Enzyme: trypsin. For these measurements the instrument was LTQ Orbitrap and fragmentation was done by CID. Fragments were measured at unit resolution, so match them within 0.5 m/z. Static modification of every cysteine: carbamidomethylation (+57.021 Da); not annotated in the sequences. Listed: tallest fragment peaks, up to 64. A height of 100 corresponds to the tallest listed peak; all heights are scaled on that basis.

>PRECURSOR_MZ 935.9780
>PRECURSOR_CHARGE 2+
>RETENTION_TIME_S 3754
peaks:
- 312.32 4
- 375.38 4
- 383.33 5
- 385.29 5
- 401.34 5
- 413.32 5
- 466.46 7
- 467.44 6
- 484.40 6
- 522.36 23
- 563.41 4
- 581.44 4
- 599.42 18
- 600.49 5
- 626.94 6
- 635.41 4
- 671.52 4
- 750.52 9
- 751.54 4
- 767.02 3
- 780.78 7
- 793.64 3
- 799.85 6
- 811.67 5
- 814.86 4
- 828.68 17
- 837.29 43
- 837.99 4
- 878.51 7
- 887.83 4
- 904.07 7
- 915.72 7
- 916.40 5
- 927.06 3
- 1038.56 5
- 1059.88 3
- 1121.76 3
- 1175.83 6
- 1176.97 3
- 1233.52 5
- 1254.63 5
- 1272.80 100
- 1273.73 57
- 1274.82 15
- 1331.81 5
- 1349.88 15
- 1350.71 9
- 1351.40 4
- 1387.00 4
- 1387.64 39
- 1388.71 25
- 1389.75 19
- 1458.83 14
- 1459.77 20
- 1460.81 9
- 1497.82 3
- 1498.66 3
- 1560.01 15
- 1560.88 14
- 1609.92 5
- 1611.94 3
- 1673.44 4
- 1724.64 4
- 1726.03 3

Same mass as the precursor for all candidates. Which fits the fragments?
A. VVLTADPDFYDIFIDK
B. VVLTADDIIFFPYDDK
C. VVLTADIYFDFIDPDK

(A)
Matched b and y fragment ions: 20 for A, 14 for B and 12 for C.

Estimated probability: 99%
Fragment annotation:
- 375.38: y3
- 522.36: y4
- 635.41: y5
- 750.52: y6
- 1175.83: y9
- 1272.80: y10
- 1387.64: y11
- 1458.83: y12
- 1560.01: y13
- 780.78: y13 2+
- 837.29: y14 2+
- 312.32: b3
- 413.32: b4
- 484.40: b5
- 599.42: b6
- 811.67: b8
- 1121.76: b10
- 1349.88: b12
- 1609.92: b14
- 1254.63: y10-H2O
- 466.46: b5-H2O
- 581.44: b6-H2O
- 793.64: b8-H2O
- 1331.81: b12-H2O
- 385.29: a4
- 927.06: prec-H2O 2+
- 600.49: b6 isotope
- 751.54: y6 isotope
- 1176.97: y9 isotope
- 1273.73: y10 isotope
- 1350.71: b12 isotope
- 1388.71: y11 isotope
- 1560.88: y13 isotope